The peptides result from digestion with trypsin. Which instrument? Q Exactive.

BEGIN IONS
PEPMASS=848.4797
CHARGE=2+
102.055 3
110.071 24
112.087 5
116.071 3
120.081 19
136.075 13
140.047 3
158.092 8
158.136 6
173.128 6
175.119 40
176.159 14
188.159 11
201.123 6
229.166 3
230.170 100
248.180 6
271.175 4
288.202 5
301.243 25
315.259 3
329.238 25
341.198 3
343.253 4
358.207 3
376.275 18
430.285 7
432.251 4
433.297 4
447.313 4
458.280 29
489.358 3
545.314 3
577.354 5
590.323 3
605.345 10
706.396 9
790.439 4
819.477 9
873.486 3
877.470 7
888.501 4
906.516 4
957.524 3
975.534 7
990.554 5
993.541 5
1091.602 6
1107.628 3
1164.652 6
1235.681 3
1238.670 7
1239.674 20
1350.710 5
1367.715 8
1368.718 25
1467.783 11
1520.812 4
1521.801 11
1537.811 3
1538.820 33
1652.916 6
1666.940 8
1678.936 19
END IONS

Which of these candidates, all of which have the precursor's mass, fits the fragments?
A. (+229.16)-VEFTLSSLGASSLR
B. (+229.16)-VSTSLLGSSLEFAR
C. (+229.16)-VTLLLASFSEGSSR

A, i.e. (+229.16)-VEFTLSSLGASSLR. Compare the matched b and y ions: 16 for A, 4 for B and 4 for C.

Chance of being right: 99%
Annotation: imm. E = 102.055, imm. R-NH3 = 112.087, imm. F = 120.081, y1-NH3 = 158.092, y1 = 175.119, whole tag = 230.170, y2-NH3 = 271.175, y2 = 288.202, a1 = 301.243, b1 = 329.238, y3-NH3 = 358.207, a2 = 430.285, b2 = 458.280, a3 = 577.354, y6 = 590.323, b3 = 605.345, b4 = 706.396, y8 = 790.439, b5 = 819.477, y9 = 877.470, b6-H2O = 888.501, b6 = 906.516, b7-H2O = 975.534, y10 = 990.554, b7 = 993.541, y11 = 1091.602, y12 = 1238.670, y13 = 1367.715